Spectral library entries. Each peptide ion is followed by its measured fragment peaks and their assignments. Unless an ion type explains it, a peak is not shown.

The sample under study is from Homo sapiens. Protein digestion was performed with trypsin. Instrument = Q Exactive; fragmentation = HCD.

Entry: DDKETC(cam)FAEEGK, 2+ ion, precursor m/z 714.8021
129.103	100	y1-H2O
147.113	19	y1
204.135	19	y2
315.165	10	y3-H2O
488.203	14	b4
533.260	12	y5
599.772	39	y10²⁺
657.286	53	y11²⁺
657.786	56	y11²⁺ 13C
705.786	13	precursor-H2O²⁺
706.294	42	precursor-NH3²⁺
840.365	17	y7
941.406	61	y8
1070.441	53	y9
How sure: 0.99

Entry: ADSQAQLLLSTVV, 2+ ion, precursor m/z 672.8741
118.086	16	y1
173.129	27	internal LS-CO
187.072	20	b2
201.123	41	internal LS
216.098	23	internal SQ
217.154	60	y2
227.176	16	internal LL
384.151	14	b4-H2O
401.238	15	internal LSTV
473.199	21	b5
601.253	28	b6
696.331	14	b7-H2O
714.340	48	b7
809.411	24	b8-H2O
810.402	21	b8-NH3
827.425	100	b8
922.494	14	b9-H2O
923.488	19	b9-NH3
940.511	62	b9
How sure: 0.99

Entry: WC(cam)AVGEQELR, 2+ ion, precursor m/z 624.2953
159.091	49	imm W
175.118	11	y1
288.201	10	y2
319.122	21	a2
331.142	5	internal C(cam)AV
347.116	34	b2
415.723	3	y7²⁺
418.154	20	b3
545.301	9	y4
615.785	8	precursor-NH3²⁺
616.286	10	precursor-NH3²⁺ 13C
674.341	7	y5
731.366	89	y6
830.434	41	y7
901.472	100	y8
1061.501	29	y9
How sure: 0.99